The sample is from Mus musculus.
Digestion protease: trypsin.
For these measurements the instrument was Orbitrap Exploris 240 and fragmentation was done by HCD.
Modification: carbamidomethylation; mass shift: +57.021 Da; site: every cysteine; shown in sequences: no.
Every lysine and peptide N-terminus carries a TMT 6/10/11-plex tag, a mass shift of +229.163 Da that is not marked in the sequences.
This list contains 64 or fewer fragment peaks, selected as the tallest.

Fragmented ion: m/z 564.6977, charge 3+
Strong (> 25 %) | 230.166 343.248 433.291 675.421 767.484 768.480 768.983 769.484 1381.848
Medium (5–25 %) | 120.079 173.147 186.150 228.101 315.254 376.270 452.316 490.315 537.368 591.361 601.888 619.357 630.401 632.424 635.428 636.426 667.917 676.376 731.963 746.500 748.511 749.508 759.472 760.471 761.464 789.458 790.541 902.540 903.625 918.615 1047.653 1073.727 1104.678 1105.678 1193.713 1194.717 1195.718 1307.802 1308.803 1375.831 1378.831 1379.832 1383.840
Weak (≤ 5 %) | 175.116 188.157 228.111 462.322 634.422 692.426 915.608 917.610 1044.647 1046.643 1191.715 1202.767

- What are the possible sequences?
  LFEGIIKGK, probability 0.99

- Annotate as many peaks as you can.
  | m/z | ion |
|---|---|
| 120.079 | F immonium |
| 230.166 | intact tag |
| 315.254 | a1 |
| 343.248 | b1 |
| 376.270 | y1 |
| 433.291 | y2 |
| 452.316 | y4++ |
| 462.322 | a2 |
| 490.315 | b2 |
| 537.368 | y6++ |
| 591.361 | a3 |
| 601.888 | y7++ |
| 619.357 | b3 |
| 630.401 | b7++ |
| 675.421 | y8++ |
| 676.376 | b4 |
| 761.464 | a5 |
| 789.458 | b5 |
| 790.541 | y3 |
| 902.540 | b6 |
| 903.625 | y4 |
| 1073.727 | y6 |
| 1202.767 | y7 |

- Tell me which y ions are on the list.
  y1, y2, y3, y4, y6, y7 and y8.

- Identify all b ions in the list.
  b1, b2, b3, b4, b5, b6 and b7.

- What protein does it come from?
  Peripheral plasma membrane protein CASK (Cask, O70589), residues 226 to 234.